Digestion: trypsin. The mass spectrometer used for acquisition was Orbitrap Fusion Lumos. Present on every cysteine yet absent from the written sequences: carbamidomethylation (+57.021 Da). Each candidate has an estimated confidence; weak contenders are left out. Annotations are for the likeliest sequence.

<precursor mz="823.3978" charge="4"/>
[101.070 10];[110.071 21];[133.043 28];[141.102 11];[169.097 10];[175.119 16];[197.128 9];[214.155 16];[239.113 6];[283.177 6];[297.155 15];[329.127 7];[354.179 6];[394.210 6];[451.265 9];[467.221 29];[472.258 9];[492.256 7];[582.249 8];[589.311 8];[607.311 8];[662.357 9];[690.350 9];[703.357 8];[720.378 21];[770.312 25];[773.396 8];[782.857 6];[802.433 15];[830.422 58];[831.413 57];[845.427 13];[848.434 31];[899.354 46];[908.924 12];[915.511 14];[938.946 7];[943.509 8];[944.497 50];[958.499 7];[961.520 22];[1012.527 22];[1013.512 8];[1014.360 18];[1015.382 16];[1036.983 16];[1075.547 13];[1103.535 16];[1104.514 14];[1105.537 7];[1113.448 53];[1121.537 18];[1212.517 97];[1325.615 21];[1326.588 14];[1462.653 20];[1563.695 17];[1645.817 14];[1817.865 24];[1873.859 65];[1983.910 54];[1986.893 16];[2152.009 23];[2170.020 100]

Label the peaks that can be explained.
101.070 is a1; 110.071 is immonium H; 133.043 is immonium C(cam); 141.102 is internal PA-CO; 169.097 is internal PA; 175.119 is y1; 214.155 is a2; 239.113 is internal TH; 297.155 is internal PAQ; 329.127 is internal CPA; 354.179 is internal PAQG; 451.265 is b4-H2O; 467.221 is y3; 472.258 is b9-H2O++; 492.256 is internal PGVTH; 582.249 is y4; 589.311 is b5-NH3; 703.357 is b7-NH3; 720.378 is b7; 770.312 is y6; 830.422 is b8-H2O; 831.413 is b8-NH3; 848.434 is b8; 899.354 is y7; 908.924 is y16++; 943.509 is b9-H2O; 944.497 is b9-NH3; 961.520 is b9; 1036.983 is y19++; 1103.535 is b10-H2O; 1104.514 is b10-NH3; 1113.448 is y9; 1121.537 is b10; 1212.517 is y10; 1325.615 is y11; 1462.653 is y12; 1563.695 is y13; 1873.859 is y17; 1983.910 is y18-H2O; 2152.009 is y20-H2O; 2170.020 is y20

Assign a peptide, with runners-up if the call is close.
QIVQHGGQLCPAQGPGVTHIVVDEGMDYER
Probability correct: 99%

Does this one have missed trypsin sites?
Missed cleavages: none.

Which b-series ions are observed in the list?
b7, b8, b9 and b10.

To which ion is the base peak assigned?
The ion at m/z 2170.020 is y20, corresponding to the last 20 residues (PAQGPGVTHIVVDEGMDYER), charge 1+.

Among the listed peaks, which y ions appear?
y1, y3, y4, y6, y7, y9, y10, y11, y12, y13, y16, y17, y19 and y20.